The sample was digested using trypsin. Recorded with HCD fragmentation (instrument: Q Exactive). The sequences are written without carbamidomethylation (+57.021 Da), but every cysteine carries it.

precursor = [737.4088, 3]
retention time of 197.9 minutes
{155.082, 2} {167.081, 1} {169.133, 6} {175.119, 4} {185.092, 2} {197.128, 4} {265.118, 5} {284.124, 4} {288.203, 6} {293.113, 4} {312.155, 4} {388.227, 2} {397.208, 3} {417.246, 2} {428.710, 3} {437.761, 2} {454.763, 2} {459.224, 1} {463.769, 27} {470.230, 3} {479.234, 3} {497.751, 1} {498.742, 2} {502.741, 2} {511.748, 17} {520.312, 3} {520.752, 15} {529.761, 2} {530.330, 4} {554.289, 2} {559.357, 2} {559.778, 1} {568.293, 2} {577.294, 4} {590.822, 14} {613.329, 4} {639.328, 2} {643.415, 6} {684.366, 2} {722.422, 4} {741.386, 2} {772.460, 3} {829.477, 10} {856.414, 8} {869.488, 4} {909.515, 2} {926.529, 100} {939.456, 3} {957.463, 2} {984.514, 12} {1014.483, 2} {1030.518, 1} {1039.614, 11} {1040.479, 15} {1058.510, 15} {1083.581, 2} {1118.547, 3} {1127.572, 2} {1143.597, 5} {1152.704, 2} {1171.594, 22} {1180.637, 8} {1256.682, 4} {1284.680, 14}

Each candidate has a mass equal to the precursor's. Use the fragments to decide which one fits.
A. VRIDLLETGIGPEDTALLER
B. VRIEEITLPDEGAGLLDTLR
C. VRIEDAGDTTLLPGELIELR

(C)
The counts of b and y ions that match are 3 for A, 2 for B and 23 for C.

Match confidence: secure, 99%
Ions assigned:
155.082 → PG internal
175.119 → y1
284.124 → PGE internal
288.203 → y2
397.208 → LPGE internal
417.246 → y3
428.710 → b8^2+
454.763 → y8-18^2+
463.769 → y8^2+
470.230 → b9-18^2+
479.234 → b9^2+
520.312 → y9^2+
520.752 → b10-18^2+
529.761 → b10^2+
530.330 → y4
577.294 → b11-18^2+
613.329 → b5
643.415 → y5
684.366 → b6
741.386 → b7
772.460 → y6
829.477 → y7
856.414 → b8
926.529 → y8
939.456 → b9-18
957.463 → b9
1030.518 → a10
1039.614 → y9
1058.510 → b10
1143.597 → a11
1152.704 → y10
1171.594 → b11
1256.682 → a12
1284.680 → b12